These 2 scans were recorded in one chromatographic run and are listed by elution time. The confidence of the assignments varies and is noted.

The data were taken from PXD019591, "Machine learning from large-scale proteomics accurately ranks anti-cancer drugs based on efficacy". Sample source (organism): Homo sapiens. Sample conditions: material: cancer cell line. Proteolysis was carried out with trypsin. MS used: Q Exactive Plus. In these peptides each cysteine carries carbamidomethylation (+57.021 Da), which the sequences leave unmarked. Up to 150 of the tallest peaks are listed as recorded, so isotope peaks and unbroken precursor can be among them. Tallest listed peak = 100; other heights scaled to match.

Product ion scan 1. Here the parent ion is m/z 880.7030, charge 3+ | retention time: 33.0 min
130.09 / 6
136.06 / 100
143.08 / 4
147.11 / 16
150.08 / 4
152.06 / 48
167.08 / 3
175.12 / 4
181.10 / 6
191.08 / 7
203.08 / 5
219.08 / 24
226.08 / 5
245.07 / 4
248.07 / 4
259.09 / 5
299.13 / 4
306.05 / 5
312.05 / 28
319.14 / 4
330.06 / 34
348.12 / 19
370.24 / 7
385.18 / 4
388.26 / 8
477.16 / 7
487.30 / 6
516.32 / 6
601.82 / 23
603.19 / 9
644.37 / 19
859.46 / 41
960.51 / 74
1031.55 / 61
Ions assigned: 130.09 = y1-NH3 | 143.08 = AA internal | 147.11 = y1 | 191.08 = a2 | 219.08 = b2 | 259.09 = EE internal | 348.12 = b3 | 370.24 = y3-H2O | 385.18 = QQQ internal | 388.26 = y3 | 477.16 = b4 | 516.32 = y4 | 644.37 = y5 | 859.46 = y7 | 960.51 = y8 | 1031.55 = y9
Sequence: M[Oxidation]AEESSSSSSSSS[Phospho]PTAATSQQQQLK
ID confidence: unlikely, 35%
Other possibilities: M[Oxidation]AEESSSSSSSS[Phospho]SPTAATSQQQQLK (unlikely, 10%); M[Oxidation]AEESS[Phospho]SSSSSSSPTAATSQQQQLK (unlikely, 5%); M[Oxidation]AEESSS[Phospho]SSSSSSPTAATSQQQQLK (unlikely, 5%); none of these (possible, 45%)
The peaks do not settle the modification site.

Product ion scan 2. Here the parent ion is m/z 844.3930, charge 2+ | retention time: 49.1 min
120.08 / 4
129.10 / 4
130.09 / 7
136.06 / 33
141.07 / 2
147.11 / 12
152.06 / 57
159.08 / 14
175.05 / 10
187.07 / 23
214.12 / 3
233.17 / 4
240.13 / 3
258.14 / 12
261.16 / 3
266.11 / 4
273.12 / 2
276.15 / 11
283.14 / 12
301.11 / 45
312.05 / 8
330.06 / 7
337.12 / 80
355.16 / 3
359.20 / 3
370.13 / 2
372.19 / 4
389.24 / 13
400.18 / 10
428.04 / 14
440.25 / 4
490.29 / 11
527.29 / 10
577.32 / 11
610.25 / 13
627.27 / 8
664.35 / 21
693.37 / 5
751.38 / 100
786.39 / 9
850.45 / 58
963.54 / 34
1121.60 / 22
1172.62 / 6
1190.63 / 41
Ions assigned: 129.10 = y1-H2O | 130.09 = y1-NH3 | 147.11 = y1 | 159.08 = a2 | 187.07 = b2 | 214.12 = NV internal | 258.14 = y2-H2O | 273.12 = a3 | 276.15 = y2 | 301.11 = b3 | 372.19 = a4 | 389.24 = y3 | 400.18 = b4 | 490.29 = y4 | 577.32 = y5 | 627.27 = b7-H3PO4 | 664.35 = y6 | 751.38 = y7 | 850.45 = y8 | 963.54 = y9 | 1121.60 = y11 | 1190.63 = y12-H3PO4
Sequence: DANVS[Phospho]GTLVSSSTLEK
ID confidence: confident, 99%